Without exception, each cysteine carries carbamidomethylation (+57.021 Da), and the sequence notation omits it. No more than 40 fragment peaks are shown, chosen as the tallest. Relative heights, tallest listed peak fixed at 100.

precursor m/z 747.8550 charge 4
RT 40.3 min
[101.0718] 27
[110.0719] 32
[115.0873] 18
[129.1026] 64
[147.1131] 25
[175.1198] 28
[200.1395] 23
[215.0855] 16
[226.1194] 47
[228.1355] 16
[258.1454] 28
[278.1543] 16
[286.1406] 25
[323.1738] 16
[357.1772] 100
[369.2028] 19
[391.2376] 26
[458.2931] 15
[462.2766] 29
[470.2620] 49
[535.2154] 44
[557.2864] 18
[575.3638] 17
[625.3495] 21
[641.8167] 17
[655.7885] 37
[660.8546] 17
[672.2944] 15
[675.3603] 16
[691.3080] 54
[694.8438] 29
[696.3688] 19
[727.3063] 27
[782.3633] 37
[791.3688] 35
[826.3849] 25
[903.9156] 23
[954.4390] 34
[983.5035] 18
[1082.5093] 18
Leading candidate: RHCAYEHDIQALSPQVQQVQDDGHR picked at isotope +1
How sure: 90%
Formula: C124H191N43O42S; Share of listed intensity explained: 50%; Protein match: Spectrin beta chain, non-erythrocytic 2 (SPTBN2, O15020); Observed mass: 2987.391 Da (M+1 peak); Order not fixed by the main ion series: R1-D8, I9-Q10, L12-S13, P14-Q15, Q20-D22, G23-H24
Fragment matches: 101.0718: Imm-Q, 110.0719: Imm-H, 175.1198: y1, 357.1772: internal DIQ, 369.2028: y3, 535.2154: b8 2+, 655.7885: b10 2+, 691.3080: b11 2+, 694.8438: y12-H2O 2+, 727.3063: y6, 782.3633: b13-H2O 2+, 791.3688: b13 2+, 826.3849: y7, 903.9156: b15 2+, 954.4390: y8, 1082.5093: y9

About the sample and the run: The biological source of the sample is Homo sapiens. Sample conditions: material: liver tissue; method: LC-MS/MS, Q Exactive HF. Protease used: trypsin. Frag. method: HCD.